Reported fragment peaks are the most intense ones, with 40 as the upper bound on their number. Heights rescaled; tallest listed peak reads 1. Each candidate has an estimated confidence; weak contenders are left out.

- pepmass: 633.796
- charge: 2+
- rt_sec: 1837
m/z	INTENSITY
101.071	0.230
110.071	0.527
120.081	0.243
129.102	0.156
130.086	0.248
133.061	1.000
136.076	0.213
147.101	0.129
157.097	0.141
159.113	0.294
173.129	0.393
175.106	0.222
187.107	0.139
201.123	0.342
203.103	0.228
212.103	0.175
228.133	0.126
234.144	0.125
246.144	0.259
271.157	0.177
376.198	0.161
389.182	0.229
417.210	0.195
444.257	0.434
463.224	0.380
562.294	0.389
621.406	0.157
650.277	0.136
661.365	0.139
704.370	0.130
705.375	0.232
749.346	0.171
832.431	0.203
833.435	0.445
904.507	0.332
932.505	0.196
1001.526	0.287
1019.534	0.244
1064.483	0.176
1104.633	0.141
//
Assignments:
130.086  y1-NH3
203.103  b2
175.106  a2
1064.483  y9
749.346  y6
129.102  y1-H2O
650.277  y5
234.144  y2
Best candidate: TTDSLVDWDSK
Match confidence: favoured, 80%
Other possibilities: anything else (outside chance, 20%)
Precursor neutral mass: 1265.577 Da

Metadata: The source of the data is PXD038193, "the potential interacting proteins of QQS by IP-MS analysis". Source species: Arabidopsis thaliana. Conditions of this sample: material: anthers; time: flower stage 12-15; genotype: wild type; extract: anti-GFP immunoprecipitation. Cleaved with trypsin. The measurements used LTQ as the mass spectrometer and HCD for fragmentation.